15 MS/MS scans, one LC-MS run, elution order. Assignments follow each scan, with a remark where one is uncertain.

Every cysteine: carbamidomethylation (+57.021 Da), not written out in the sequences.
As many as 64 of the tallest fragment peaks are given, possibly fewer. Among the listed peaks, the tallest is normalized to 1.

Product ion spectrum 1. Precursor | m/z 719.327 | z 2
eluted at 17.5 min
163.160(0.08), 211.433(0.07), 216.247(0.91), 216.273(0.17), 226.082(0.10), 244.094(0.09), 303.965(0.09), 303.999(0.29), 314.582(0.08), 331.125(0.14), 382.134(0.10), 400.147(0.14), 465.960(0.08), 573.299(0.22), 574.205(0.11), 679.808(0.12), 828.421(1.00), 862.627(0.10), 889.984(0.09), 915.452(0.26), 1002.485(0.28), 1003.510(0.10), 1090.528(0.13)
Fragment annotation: 244.09 (b3-H2O), 331.13 (b4-H2O), 573.30 (y5), 828.42 (y8), 915.45 (y9), 1002.49 (y10)
Putative peptide: SSSSSSSPASPATER
Chance of being right: 0.90
Chemical formula: C55H92N18O27
Intensity explained: 42%
Cleavages seen: 4 of 14
Source protein: Synapsin-3 (syn3, A0AB13A795)

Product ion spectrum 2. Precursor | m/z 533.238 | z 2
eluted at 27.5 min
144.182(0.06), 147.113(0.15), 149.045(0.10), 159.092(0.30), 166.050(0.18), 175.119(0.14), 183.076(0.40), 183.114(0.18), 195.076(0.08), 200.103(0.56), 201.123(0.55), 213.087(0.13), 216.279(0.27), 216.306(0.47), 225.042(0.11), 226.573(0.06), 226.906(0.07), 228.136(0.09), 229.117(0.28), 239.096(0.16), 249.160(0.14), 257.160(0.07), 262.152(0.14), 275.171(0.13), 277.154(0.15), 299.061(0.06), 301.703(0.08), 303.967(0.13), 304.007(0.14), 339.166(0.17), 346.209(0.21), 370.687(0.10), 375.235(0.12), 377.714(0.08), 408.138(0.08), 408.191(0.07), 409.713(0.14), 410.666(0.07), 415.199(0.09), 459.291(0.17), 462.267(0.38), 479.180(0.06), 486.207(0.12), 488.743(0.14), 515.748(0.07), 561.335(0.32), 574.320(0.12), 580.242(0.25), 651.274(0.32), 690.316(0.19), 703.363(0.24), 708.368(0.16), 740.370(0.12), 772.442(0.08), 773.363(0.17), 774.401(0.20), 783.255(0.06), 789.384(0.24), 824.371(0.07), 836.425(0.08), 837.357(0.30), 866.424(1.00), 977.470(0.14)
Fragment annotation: 147.11 (y1), 159.09 (immonium W), 201.12 (a2), 229.12 (b2), 408.19 (y3), 410.67 (y7-NH3++), 415.20 (b3), 580.24 (y5), 651.27 (y6), 773.36 (y7-CH4SO), 837.36 (y7)
Putative peptide: VEWAGDM[Oxidation]NK
Chance of being right: 0.99
Chemical formula: C45H68N12O16S
Intensity explained: 22%
Cleavages seen: 5 of 8
Source protein: Myelin protein zero-like 1 like (mpzl1l, E7F7T2)
Probable second peptide in the scan: EVQM[Oxidation]VSSIR, 2+, precursor 532.77. Ions: 175.12 (y1), 375.24 (y3), 462.27 (y4), 561.34 (y5), 690.32 (b6), 708.37 (y6), 836.43 (y7)

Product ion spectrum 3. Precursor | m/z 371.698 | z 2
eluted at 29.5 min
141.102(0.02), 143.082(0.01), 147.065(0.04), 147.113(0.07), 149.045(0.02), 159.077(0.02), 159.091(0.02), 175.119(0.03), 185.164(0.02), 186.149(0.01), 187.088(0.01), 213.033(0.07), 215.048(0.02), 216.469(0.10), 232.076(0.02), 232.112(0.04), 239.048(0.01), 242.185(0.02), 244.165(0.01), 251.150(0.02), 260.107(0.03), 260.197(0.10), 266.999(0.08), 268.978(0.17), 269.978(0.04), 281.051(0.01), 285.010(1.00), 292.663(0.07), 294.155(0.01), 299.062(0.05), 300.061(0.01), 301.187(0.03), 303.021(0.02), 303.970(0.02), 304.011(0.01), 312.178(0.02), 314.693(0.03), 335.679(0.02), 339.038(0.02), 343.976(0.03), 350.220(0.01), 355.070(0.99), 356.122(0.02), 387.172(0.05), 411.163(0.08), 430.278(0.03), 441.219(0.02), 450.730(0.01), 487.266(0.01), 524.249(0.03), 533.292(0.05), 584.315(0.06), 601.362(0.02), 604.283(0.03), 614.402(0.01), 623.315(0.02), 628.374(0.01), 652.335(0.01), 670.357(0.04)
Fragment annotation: 147.11 (y1), 159.08 (b2), 159.09 (immonium W), 244.17 (y2), 292.66 (y5++), 301.19 (y3), 487.27 (y4), 584.32 (y5)
Putative peptide: ASPWGPK
Chance of being right: 0.90
Chemical formula: C35H51N9O9
Intensity explained: 7%
Cleavages seen: 5 of 6
Source protein: Vigilin (hdlbpa, A0A8M2BDG6)

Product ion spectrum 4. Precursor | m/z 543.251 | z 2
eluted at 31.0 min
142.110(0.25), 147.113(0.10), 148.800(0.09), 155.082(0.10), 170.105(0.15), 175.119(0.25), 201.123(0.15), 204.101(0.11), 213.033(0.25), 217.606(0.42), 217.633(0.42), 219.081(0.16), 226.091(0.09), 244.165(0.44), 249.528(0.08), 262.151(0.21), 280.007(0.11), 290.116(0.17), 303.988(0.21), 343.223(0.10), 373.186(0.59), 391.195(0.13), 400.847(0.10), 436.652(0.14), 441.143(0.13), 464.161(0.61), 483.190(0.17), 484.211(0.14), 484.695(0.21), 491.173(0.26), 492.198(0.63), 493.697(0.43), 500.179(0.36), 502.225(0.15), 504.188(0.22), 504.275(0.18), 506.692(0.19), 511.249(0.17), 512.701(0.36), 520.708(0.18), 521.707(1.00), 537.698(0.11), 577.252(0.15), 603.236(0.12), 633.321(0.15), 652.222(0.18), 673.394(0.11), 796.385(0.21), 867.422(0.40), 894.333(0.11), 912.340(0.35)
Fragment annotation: 155.08 (b2-CH4SO), 175.12 (y1), 219.08 (b2), 290.12 (b3), 504.28 (y4), 511.25 (precursor-CH4SO++), 633.32 (y5), 796.39 (y6), 867.42 (y7)
Putative peptide: AM[Oxidation]AYESLER
Chance of being right: 0.90
Chemical formula: C45H72N12O17S
Intensity explained: 15%
Cleavages seen: 5 of 8
Source protein: Sperm-associated antigen 1A (spag1a, F1RBN2)

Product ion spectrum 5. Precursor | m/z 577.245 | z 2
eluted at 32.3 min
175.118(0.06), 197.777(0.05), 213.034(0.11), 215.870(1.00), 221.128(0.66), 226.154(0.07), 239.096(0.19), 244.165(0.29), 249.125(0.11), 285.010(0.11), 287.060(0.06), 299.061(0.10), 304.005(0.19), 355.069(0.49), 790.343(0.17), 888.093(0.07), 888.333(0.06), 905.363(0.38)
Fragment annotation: 221.13 (a2), 226.15 (y2-H2O), 244.17 (y2), 249.13 (b2), 790.34 (y7), 888.33 (y8-NH3), 905.36 (y8)
Putative peptide: TFDDAMNDPK
Chance of being right: 0.90
Chemical formula: C48H72N12O19S
Intensity explained: 42%
Cleavages seen: 3 of 9
Source protein: Uncharacterized protein si:ch211-198m17.1 isoform X1 (si:ch211-198m17.1, A0A8M2BBD4)

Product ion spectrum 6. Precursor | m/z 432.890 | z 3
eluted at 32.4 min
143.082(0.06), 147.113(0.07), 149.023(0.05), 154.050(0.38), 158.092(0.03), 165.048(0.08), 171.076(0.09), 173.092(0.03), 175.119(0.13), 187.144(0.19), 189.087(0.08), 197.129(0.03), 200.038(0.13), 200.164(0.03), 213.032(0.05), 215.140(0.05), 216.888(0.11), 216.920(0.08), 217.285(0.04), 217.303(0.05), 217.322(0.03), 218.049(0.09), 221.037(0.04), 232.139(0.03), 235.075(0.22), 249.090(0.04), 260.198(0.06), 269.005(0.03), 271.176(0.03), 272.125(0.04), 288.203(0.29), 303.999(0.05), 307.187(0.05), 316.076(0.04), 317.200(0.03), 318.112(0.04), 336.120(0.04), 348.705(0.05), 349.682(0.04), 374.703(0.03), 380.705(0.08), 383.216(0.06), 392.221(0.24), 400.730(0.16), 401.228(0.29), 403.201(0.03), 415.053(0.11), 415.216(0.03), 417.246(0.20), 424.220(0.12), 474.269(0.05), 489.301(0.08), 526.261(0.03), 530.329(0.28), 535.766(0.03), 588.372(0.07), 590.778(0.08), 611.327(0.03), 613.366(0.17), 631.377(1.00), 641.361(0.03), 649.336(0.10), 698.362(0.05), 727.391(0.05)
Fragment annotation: 158.09 (y1-NH3), 175.12 (y1), 232.14 (y2), 349.68 (y6++), 403.20 (b7-H2O++), 474.27 (y4), 526.26 (y9-H2O++), 590.78 (y10-NH3++), 611.33 (y5), 698.36 (y6)
Putative peptide: VQEEISHLEGR
Chance of being right: 0.90
Chemical formula: C54H89N17O20
Intensity explained: 8%
Cleavages seen: 5 of 10
Source protein: Serine--tRNA ligase, mitochondrial isoform X1 (sars2, A0AC58HAI0)
Probable second peptide in the scan: SM[Oxidation]TIEIR, 2+, precursor 433.23. Ions: 235.08 (b2), 288.20 (y2), 336.12 (b3), 417.25 (y3), 530.33 (y4), 631.38 (y5)

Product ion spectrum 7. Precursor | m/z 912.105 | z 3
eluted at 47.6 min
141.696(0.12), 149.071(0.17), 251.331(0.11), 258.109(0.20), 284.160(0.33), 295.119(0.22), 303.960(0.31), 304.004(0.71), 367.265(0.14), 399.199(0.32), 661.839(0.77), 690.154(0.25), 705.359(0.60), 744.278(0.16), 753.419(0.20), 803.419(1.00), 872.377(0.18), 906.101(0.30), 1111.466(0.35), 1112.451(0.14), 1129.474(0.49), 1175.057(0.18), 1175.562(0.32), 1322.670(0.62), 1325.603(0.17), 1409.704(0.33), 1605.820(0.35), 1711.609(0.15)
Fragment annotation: 258.11 (b2), 284.16 (int PVS), 399.20 (y3), 661.84 (y11++), 705.36 (y12++), 753.42 (y6), 803.42 (y14++), 906.10 (precursor-H2O+++), 1111.47 (b9-H2O), 1112.45 (b9-NH3), 1129.47 (b9), 1175.06 (y20++), 1175.56 (y20++ M+1), 1322.67 (y11), 1325.60 (b11), 1409.70 (y12), 1605.82 (y14)
Putative peptide: EQKPEEECVPVSPSQQEQLIHDK
Chance of being right: 0.90
Chemical formula: C115H184N32O43S
Intensity explained: 73%
Cleavages seen: 7 of 22
Source protein: Solute carrier family 12 member 5 isoform X1 (slc12a5a, A0AC58JWE2)

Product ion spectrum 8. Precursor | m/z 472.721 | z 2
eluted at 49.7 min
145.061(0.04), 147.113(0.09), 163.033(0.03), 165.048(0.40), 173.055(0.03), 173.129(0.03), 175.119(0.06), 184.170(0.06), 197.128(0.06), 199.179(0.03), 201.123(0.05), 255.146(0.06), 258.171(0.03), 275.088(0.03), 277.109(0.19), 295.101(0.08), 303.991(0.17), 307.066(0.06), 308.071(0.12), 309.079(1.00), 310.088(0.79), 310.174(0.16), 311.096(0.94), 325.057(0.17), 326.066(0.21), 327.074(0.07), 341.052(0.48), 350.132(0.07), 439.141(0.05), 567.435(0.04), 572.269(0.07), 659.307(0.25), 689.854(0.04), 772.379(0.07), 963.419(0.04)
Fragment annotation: 145.06 (a2), 147.11 (y1), 173.06 (b2), 310.17 (y2), 572.27 (y4), 659.31 (y5), 772.38 (y6)
Putative peptide: GDLSFDYK
Chance of being right: 0.90
Chemical formula: C43H61N9O15
Intensity explained: 12%
Cleavages seen: 5 of 7
Source protein: Protein disulfide-isomerase tmx3a (tmx3a, A0A8M1N5Y4)

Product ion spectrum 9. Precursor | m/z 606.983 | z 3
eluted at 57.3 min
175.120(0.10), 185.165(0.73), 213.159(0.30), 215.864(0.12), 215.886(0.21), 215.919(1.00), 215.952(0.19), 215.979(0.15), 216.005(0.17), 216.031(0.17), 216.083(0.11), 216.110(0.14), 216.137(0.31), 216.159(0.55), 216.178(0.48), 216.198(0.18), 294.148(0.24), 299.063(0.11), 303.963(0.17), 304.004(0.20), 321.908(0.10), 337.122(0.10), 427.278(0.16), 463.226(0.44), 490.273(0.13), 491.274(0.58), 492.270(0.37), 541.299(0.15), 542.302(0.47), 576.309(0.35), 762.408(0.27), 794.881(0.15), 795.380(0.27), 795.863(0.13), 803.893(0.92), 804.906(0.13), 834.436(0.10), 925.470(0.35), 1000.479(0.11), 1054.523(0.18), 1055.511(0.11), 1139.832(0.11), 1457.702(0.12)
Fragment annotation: 175.12 (y1), 185.17 (a2), 213.16 (b2), 463.23 (y4), 576.31 (y5), 762.41 (y7), 794.88 (y14-H2O++), 795.38 (y14-NH3++), 803.89 (y14++), 925.47 (y8), 1054.52 (y9)
Putative peptide: VLTSLNHEYSVISNSR
Chance of being right: 0.90
Chemical formula: C78H127N23O27
Intensity explained: 35%
Cleavages seen: 7 of 15
Source protein: Neural cell adhesion molecule L1 (nrcama, A0A8M2BC02)

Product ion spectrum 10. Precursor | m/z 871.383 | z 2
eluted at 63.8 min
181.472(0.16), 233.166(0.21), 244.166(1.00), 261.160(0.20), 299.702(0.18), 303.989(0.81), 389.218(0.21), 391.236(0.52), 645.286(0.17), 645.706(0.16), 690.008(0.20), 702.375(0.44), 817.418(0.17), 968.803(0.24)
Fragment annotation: 233.17 (a2), 244.17 (y2), 261.16 (b2), 389.22 (b3), 391.24 (y3), 702.38 (y6), 817.42 (y7)
Putative peptide: FLQM[Oxidation]CNDDPDVFPK
Chance of being right: 0.90
Chemical formula: C76H112N18O25S2
Intensity explained: 59%
Cleavages seen: 6 of 13
Source protein: 2-oxoglutarate dehydrogenase complex component E1 isoform X1 (ogdhb, A0AC58GNM5)

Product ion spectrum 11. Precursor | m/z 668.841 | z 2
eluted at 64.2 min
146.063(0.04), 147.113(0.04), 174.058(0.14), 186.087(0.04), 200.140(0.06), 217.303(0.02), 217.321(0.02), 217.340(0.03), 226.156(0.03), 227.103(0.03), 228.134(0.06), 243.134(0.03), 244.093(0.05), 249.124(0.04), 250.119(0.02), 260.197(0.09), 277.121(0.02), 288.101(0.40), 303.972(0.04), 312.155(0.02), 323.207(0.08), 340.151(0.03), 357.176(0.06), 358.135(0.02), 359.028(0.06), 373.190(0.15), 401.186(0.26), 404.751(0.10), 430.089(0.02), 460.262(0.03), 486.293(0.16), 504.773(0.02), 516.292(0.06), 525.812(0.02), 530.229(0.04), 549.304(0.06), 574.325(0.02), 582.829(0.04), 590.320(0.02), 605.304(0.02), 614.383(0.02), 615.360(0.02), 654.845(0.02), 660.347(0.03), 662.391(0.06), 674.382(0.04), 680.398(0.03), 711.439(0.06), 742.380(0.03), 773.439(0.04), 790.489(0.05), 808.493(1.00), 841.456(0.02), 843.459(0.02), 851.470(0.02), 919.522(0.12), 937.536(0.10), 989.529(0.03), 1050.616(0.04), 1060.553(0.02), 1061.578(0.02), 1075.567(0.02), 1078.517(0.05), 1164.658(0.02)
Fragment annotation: 147.11 (y1), 249.12 (a2), 277.12 (b2), 674.38 (y6), 773.44 (y7), 989.53 (y9), 1060.55 (y10)
Putative peptide: EFASEVSNVLNK
Chance of being right: 0.90
Chemical formula: C58H93N15O21
Intensity explained: 5%
Cleavages seen: 5 of 11
Source protein: Signal transducing adaptor molecule (SH3 domain and ITAM motif) 1 (stam, A5PMY5)

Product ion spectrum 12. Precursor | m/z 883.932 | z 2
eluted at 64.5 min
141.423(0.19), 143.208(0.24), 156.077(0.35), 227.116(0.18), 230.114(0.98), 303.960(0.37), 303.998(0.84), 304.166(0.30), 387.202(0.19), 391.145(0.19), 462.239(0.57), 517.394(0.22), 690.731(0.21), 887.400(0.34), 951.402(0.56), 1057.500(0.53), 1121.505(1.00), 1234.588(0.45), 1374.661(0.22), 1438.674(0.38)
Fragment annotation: 230.11 (b2), 304.17 (int VGF), 462.24 (y4), 887.40 (y9-CH4SO), 951.40 (y9), 1121.51 (y11), 1234.59 (y12), 1438.67 (y14)
Putative peptide: TQVGFIGLGNM[Oxidation]GNPM[Oxidation]AK
Chance of being right: 0.90
Chemical formula: C75H123N21O24S2
Intensity explained: 55%
Cleavages seen: 6 of 16
Source protein: 3-hydroxyisobutyrate dehydrogenase (hibadhb, Q7SXJ4)

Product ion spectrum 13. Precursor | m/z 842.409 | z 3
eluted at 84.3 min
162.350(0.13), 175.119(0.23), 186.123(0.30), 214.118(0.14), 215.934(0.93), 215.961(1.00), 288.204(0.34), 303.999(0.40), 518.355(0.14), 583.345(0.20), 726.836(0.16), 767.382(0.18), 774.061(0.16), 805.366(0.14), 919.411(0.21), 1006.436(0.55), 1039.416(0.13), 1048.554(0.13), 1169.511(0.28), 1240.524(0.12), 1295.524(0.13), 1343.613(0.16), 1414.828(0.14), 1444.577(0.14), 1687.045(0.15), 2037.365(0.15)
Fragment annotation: 175.12 (y1), 288.20 (y2), 583.35 (b6), 805.37 (y6), 919.41 (y7), 1006.44 (y8), 1169.51 (y9), 1240.52 (y10), 1444.58 (y12)
Putative peptide: TSPIALGTGIGLGM[Oxidation]AYSNCQNDLR
Chance of being right: 0.90
Chemical formula: C105H173N31O37S2
Intensity explained: 33%
Cleavages seen: 9 of 23
Source protein: MICOS complex subunit MIC10 (micos10, Q0P405)

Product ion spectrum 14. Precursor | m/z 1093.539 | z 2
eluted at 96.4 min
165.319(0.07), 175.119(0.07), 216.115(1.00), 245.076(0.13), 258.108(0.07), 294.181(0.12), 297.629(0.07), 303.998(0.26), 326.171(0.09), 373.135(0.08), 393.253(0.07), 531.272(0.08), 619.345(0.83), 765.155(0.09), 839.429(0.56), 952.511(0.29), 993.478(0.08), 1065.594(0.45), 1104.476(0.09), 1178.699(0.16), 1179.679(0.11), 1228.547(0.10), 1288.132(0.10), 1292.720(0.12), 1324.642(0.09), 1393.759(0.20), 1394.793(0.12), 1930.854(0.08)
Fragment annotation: 245.08 (int DE), 258.11 (int EQ), 294.18 (y2), 326.17 (int PEV), 373.14 (int DEQ), 393.25 (y3), 619.35 (y5), 839.43 (y7), 952.51 (y8), 1065.59 (y9), 1178.70 (y10), 1292.72 (y11), 1393.76 (y12)
Putative peptide: EYDEQQTNILLGYPEVFK
Chance of being right: 0.99
Chemical formula: C100H148N22O33
Intensity explained: 57%
Cleavages seen: 9 of 17
Source protein: Major histocompatibility complex class I UBA precursor (mhc1uba, Q31365)

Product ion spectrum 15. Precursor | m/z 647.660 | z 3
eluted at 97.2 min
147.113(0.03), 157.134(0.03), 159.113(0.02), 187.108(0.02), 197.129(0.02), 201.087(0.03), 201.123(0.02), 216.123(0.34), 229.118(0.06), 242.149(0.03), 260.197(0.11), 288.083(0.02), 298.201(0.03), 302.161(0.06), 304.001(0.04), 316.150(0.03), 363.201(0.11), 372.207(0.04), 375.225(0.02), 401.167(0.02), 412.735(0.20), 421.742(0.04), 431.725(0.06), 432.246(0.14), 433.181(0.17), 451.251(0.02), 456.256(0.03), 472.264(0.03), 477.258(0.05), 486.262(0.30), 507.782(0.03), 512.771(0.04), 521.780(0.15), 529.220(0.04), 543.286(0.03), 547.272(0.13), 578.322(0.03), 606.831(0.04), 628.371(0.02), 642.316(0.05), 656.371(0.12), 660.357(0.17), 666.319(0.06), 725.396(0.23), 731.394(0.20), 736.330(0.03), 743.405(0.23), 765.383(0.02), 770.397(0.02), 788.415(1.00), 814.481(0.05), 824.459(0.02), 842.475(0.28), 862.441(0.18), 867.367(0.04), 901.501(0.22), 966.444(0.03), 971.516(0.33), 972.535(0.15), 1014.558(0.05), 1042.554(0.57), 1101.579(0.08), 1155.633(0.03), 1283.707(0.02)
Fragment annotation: 157.13 (a2), 431.73 (y8++), 666.32 (y6), 736.33 (b6), 765.38 (y7), 862.44 (y8), 867.37 (b7), 966.44 (b8)
Putative peptide: LAM[Oxidation]QEFMVLPVGAESFR
Chance of being right: 0.80
Other possibilities: LAMQEFM[Oxidation]VLPVGAESFR, probability 0.10
Same sequence; the site is what is uncertain.
Source protein: phosphopyruvate hydratase (eno2, Q6GQM9)
Probable second peptide in the scan: RGIESLSVEALGALDGDLK, 3+, precursor 648.35. Ions: 147.11 (y1), 260.20 (y2), 375.23 (y3), 432.25 (y4), 456.26 (b4), 543.29 (b5), 547.27 (y5), 656.37 (b6), 660.36 (y6), 731.39 (y7), 743.41 (b7), 788.42 (y8), 842.48 (b8), 901.50 (y9), 971.52 (b9), 972.54 (y10), 1042.55 (b10), 1101.58 (y11), 1155.63 (b11)

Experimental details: The sample is from Danio rerio. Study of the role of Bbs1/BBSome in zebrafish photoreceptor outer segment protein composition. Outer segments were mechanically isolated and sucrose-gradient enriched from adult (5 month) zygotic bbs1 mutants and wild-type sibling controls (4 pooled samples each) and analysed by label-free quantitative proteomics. Sample details: material: photoreceptor outer segments (retina); genotype: bbs1 knockout; time: adult, 5 months; extract: sucrose gradient enriched outer segments. Protease for the digest: trypsin. For these measurements the instrument was Q Exactive HF and fragmentation was done by HCD.